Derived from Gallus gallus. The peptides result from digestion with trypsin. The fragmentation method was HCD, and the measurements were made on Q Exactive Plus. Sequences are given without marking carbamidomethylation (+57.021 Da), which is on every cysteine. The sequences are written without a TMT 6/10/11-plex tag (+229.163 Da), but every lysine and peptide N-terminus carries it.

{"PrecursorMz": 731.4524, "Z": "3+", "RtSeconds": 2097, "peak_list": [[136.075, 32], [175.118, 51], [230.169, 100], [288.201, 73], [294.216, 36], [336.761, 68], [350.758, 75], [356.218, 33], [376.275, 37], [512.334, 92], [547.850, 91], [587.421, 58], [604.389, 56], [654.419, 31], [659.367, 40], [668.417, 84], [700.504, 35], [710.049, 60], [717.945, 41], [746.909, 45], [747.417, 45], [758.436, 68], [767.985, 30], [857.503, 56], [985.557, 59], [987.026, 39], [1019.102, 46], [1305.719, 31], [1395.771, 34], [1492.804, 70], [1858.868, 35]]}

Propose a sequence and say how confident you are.
KLPPEAIQVVLEELR
Match confidence: 99%

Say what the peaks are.
175.118 (y1+), 230.169 (tag ion), 288.201 (y2+), 294.216 (b1++), 350.758 (b2++), 512.334 (b5++), 547.850 (b6++), 587.421 (b1+), 604.389 (b7++), 659.367 (y5+), 668.417 (b8++), 700.504 (b2+), 717.945 (b9++), 746.909 (y13++), 747.417 (y13++ 13C), 758.436 (y6+), 857.503 (y7+), 985.557 (y8+), 1395.771 (y12+), 1492.804 (y13+)

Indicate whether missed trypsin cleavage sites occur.
1 missed, following K1.